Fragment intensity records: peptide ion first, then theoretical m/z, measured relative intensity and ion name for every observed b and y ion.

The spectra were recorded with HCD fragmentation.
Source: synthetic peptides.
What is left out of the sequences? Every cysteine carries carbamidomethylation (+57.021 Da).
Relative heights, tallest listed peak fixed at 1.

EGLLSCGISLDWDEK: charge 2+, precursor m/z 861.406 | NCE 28
147.1128,0.07 (y1)
187.0713,0.31 (b2)
276.1554,0.16 (y2)
300.1554,0.86 (b3)
391.1823,0.20 (y3)
413.2395,0.12 (b4)
500.2715,0.08 (b5)
577.2617,0.32 (y4)
611.7740,0.09 (y10++)
655.2901,0.05 (y11++)
660.3021,0.05 (b6)
692.2886,0.35 (y5)
711.8321,0.09 (y12++)
717.3236,0.07 (b7)
768.3741,0.03 (y13++)
805.3727,0.18 (y6)
830.4077,0.10 (b8)
892.4047,0.97 (y7)
917.4397,0.03 (b9)
1005.4888,0.16 (y8)
1030.5238,0.02 (b10)
1062.5103,0.61 (y9)
1145.5507,0.03 (b11)
1222.5409,0.54 (y10)
1309.5729,1.00 (y11)
1422.6570,0.19 (y12)

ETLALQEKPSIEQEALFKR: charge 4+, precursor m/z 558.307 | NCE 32
175.1190,0.22 (y1)
225.6448,0.02 (y3++)
231.0975,0.12 (b2)
282.1868,0.04 (y4++)
303.2139,0.10 (y2)
317.7054,0.19 (y5++)
344.1816,0.03 (b3)
382.2267,0.06 (y6++)
415.2187,0.03 (b4)
439.9102,0.08 (y11+++)
446.2560,0.11 (y7++)
450.2823,0.37 (y3)
482.6086,0.04 (y12+++)
510.7773,0.14 (y8++)
525.6227,0.03 (y13+++)
563.3664,0.33 (y4)
567.3193,0.07 (y9++)
568.3090,0.17 (y14+++)
606.0036,0.56 (y15+++)
610.8353,0.13 (y10++)
629.6827,0.49 (y16+++)
634.4035,0.56 (y5)
656.3614,0.03 (b6)
659.3617,1.00 (y11++)
667.3774,0.11 (y17+++)
723.4092,0.28 (y12++)
763.4461,0.45 (y6)
787.9305,0.30 (y13++)
851.9598,0.22 (y14++)
890.9700,0.01 (b16++)
891.5047,0.29 (y7)
908.5018,0.10 (y15++)
944.0204,0.05 (y16++)
1020.5472,0.16 (y8)
1133.6313,0.02 (y9)
1220.6633,0.03 (y10)
1317.7162,0.14 (y11)

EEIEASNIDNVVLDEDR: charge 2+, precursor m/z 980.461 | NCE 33
175.1190,0.37 (y1)
259.0925,0.95 (b2)
290.1459,0.25 (y2)
372.1765,0.24 (b3)
419.1885,0.49 (y3)
501.2191,0.16 (b4)
534.2155,0.42 (y4)
572.2562,0.08 (b5)
647.2995,0.70 (y5)
659.2883,0.02 (b6)
746.3679,0.70 (y6)
773.3312,0.04 (b7)
845.4363,0.20 (y7)
886.4153,0.05 (b8)
959.4792,0.58 (y8)
1074.5062,1.00 (y9)
1187.5902,0.36 (y10)
1214.5536,0.02 (b11)
1301.6332,0.39 (y11)
1388.6652,0.69 (y12)
1459.7023,0.41 (y13)
1588.7449,0.16 (y14)
1701.8290,0.01 (y15)

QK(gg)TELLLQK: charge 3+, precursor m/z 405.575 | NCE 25
147.1128,0.26 (y1)
194.6314,0.06 (y3++)
251.1734,0.12 (y4++)
275.1714,0.20 (y2)
307.7154,0.08 (y5++)
357.6927,0.05 (b5++)
388.2554,1.00 (y3)
501.3395,0.82 (y4)
601.2940,0.12 (b4)
614.4236,0.21 (y5)
714.3781,0.20 (b5)
844.5139,0.04 (y7)

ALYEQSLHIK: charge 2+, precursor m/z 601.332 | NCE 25
147.1128,0.09 (y1)
185.1284,0.24 (b2)
260.1969,0.10 (y2)
348.1918,0.11 (b3)
397.2558,0.10 (y3)
427.7402,0.01 (y7++)
477.2344,0.06 (b4)
509.2718,1.00 (y8++)
510.3398,0.05 (y4)
565.8138,0.16 (y9++)
597.3719,0.17 (y5)
605.2930,0.03 (b5)
692.3250,0.03 (b6)
725.4304,0.26 (y6)
854.4730,0.39 (y7)
942.4680,0.10 (b8)
1017.5364,0.57 (y8)
1055.5520,0.08 (b9)